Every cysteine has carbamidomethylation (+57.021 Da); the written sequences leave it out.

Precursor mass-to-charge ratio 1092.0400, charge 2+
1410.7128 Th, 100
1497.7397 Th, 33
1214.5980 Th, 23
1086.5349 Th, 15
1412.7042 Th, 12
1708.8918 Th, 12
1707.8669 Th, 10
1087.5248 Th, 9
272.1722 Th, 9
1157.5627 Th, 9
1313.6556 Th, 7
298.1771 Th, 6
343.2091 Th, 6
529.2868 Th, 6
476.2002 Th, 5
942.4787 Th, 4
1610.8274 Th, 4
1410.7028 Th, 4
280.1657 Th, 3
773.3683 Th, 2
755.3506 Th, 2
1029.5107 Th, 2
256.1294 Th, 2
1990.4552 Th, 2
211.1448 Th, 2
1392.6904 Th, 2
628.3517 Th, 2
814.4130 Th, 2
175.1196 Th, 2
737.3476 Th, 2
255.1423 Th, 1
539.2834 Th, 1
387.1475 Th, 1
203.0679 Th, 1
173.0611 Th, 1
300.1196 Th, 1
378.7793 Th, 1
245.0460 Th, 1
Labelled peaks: 175.1196: y1; 272.1722: y2; 343.2091: y3; 529.2868: y4; 628.3517: y5; 814.4130: y7; 942.4787: y9; 1029.5107: y10; 1086.5349: y11; 1157.5627: y12; 1214.5980: y13; 1313.6556: y14; 1410.7128: y15; 1497.7397: y16; 1610.8274: y17; 1707.8669: y18; 476.2002: b5; 773.3683: b8; 255.1423: y2-NH3; 1392.6904: y15-H2O; 256.1294: b3-H2O; 755.3506: b8-H2O; 203.0679: internal-DS; 211.1448: internal-PL; 280.1657: internal-SPL-H2O; 298.1771: internal-SPL; 300.1196: internal-DSP
Shortlist: {"ATTDSPLSPVGAGSGAGEVWAPR": 0.99}
Modifications: none
Monoisotopic mass: 2182.0655 Da
Precursor mass error: -0.0 ppm
Matched intensity: 85%
Bonds covered: 16 of 22
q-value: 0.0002
Organism: Trichoplusia ni
Neutral mass: 2182.065 Da

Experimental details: Organisms in this study: Spodoptera frugiperda and Trichoplusia ni. Experimental condition: strain: High Five; material: cells; extract: tryptic peptides, high pH reversed-phase prefractionated; method: MaxQuant Andromeda peak list, HCD FTMS. Proteolysis: trypsin. Peaks come from MaxQuant's processed lists, in which most multiply charged fragments are given as 1+.